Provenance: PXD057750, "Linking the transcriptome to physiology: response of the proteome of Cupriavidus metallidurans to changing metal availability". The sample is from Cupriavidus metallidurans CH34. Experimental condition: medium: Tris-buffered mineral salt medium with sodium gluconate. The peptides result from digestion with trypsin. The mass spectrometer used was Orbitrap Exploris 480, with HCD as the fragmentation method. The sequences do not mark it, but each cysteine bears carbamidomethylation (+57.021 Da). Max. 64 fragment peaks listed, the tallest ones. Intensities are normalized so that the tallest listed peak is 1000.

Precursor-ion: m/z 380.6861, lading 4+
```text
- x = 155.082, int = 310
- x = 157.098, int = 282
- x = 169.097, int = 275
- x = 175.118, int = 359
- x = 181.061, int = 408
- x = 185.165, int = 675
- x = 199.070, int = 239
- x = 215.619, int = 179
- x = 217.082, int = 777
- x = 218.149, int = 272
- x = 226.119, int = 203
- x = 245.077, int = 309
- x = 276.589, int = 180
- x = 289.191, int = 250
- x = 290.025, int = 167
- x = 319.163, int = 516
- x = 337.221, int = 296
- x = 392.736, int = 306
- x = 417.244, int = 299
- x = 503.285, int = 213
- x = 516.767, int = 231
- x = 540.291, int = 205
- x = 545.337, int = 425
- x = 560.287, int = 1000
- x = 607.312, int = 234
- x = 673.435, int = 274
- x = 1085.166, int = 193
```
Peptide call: GVDESDDEKKLER, 99%
Formula: C61H102N18O27 | Monoisotopic mass: 1518.7162 Da | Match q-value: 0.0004 | Protein's organism: Cupriavidus metallidurans | Observed mass: 1518.715 Da
Peak annotations: b2 157.098 | y1 175.118 | y5++ 337.221 | y6-H2O++ 392.736 | y3 417.244 | y8++ 516.767 | y4 545.337 | y9++ 560.287 | y5 673.435